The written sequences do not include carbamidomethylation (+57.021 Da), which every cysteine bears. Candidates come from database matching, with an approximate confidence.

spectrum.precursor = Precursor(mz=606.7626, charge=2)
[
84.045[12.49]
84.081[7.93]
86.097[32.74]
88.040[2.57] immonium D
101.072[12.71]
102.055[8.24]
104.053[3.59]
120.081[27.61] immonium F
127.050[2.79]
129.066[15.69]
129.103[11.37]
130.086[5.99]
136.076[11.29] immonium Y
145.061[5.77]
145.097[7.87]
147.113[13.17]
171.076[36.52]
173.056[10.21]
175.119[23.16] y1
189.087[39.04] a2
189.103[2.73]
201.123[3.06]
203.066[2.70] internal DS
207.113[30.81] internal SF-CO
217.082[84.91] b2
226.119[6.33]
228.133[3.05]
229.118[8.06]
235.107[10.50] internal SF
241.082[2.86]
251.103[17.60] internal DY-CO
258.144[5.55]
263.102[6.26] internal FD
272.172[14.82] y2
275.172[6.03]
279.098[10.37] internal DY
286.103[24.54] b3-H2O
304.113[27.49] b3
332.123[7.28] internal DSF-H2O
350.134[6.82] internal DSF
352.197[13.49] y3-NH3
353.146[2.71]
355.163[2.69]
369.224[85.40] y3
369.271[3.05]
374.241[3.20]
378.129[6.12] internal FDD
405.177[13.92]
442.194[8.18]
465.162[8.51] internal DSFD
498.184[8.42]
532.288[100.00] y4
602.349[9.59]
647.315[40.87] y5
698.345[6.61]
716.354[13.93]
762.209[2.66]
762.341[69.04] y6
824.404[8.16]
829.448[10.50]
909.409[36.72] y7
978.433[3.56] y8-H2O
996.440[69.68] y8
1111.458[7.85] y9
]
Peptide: TDSFDDYPPR - 99%
Modified residues: none | Molecular formula: C53H73N13O20 | Mass error: +1.0 ppm | Backbone bonds with an ion: 9 of 9 | Protein: Eukaryotic translation initiation factor 4B (EIF4B, P23588)

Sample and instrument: This sample is of Homo sapiens origin. Sample conditions: run type: fraction series; strain: Hep3B; material: cells; health: hepatocellular carcinoma; method: Q Exactive, data-dependent LC-MS/MS; fraction: fraction 16. Dissociation method: HCD.